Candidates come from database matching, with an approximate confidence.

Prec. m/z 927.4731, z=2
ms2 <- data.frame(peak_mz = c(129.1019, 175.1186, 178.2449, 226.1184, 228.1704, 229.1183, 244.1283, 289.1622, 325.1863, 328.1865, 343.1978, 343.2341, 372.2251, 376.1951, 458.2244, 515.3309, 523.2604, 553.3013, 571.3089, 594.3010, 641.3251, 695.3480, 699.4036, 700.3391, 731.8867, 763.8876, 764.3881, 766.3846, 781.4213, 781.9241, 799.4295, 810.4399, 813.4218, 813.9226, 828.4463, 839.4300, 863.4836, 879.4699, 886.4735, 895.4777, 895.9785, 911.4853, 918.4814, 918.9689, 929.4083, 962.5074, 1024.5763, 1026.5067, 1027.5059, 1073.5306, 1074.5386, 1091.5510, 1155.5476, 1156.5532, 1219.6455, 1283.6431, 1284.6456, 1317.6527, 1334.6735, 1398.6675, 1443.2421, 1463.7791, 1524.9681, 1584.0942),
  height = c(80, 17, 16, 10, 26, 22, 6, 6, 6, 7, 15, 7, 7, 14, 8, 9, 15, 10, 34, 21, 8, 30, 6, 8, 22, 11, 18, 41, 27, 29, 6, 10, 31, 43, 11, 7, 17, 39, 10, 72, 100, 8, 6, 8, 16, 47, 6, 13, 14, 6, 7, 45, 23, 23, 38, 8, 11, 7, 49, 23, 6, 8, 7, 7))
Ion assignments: y1 at 175.12, internal-ATA-H2O at 226.12, b2 at 229.12, internal-ATA at 244.13, y2 at 289.16, b3 at 328.19, internal-DVK at 343.20, internal-KDK at 372.23, y3 at 376.20, internal-DVKD at 458.22, y4 at 523.26, b5-H2O at 553.30, b5 at 571.31, y5 at 594.30, y6 at 695.35, b6 at 699.40, y13-CH4SO++ at 731.89, y13++ at 763.89, y13++ M+1 at 764.39, y7 at 766.38, y14-CH4SO++ at 781.42, y14-CH4SO++ M+1 at 781.92, b7-H2O at 810.44, y14++ at 813.42, y14++ M+1 at 813.92, b7 at 828.45, y8 at 879.47, precursor-CH4SO++ at 895.48, precursor-CH4SO++ M+1 at 895.98, b8-CH4SO at 911.49, precursor-NH3++ at 918.97, y9-CH4SO at 962.51, y9 at 1026.51, y9 M+1 at 1027.51, y10-CH4SO at 1091.55, y10 at 1155.55, y10 M+1 at 1156.55, y11-CH4SO at 1219.65, y11 at 1283.64, y11 M+1 at 1284.65, y12-CH4SO at 1334.67, y12 at 1398.67
Top hit: LDVKDKEM(ox)LATAFSNR - 0.99
Formula: C79H132N22O27S | Error: -2.0 ppm | Explained intensity: 78% | Bonds covered: 14 of 15 | Precursor neutral mass: 1852.932 Da | Stretches of unproven order: L1-D2

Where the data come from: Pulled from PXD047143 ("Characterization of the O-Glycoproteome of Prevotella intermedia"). Species sampled: Prevotella intermedia ATCC 25611 = DSM 20706. Conditions of this sample: strain: ATCC 25611. Protease: trypsin. The spectra were recorded on Orbitrap Fusion Lumos.